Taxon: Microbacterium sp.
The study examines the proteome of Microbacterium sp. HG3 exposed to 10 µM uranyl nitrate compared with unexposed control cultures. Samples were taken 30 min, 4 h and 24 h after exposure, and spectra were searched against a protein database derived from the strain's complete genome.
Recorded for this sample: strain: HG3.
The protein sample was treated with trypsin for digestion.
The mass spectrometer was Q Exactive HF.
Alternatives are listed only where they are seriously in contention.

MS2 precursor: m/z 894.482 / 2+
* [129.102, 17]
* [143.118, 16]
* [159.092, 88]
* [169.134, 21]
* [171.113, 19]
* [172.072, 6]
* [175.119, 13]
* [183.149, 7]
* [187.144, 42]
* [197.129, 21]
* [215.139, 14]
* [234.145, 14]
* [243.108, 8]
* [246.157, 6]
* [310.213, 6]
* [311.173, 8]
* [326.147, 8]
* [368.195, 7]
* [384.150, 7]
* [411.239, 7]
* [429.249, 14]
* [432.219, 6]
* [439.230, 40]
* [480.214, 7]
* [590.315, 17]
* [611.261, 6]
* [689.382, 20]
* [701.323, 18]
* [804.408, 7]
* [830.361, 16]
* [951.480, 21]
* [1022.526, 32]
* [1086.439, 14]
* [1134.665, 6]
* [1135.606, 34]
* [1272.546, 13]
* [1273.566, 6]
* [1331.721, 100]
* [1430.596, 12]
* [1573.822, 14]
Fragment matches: {"y1-H2O": 129.102, "int(LG-CO)": 143.118, "int(LG)": 171.113, "int(GGG)": 172.072, "a2": 187.144, "b2-H2O": 197.129, "b2": 215.139, "int(GGGA)": 243.108, "int(PVL)": 310.213, "b4-H2O": 311.173, "b5-H2O": 368.195, "b6-H2O": 439.230, "y6": 590.315, "y7": 689.382, "y8": 804.408, "y9": 951.480, "y11": 1135.606, "y13": 1331.721, "y17": 1573.822}
Matches:
- TLGGGAPVLAFDVGGTDIK: 0.90
Molecular formula: C80H130N20O26 | Calculated mass: 1786.9465 Da | Cleavages seen: 7 of 18 | Residues the ladder does not order: T1-L2, G3-A6, P7-V8, L9-A10, G14-K19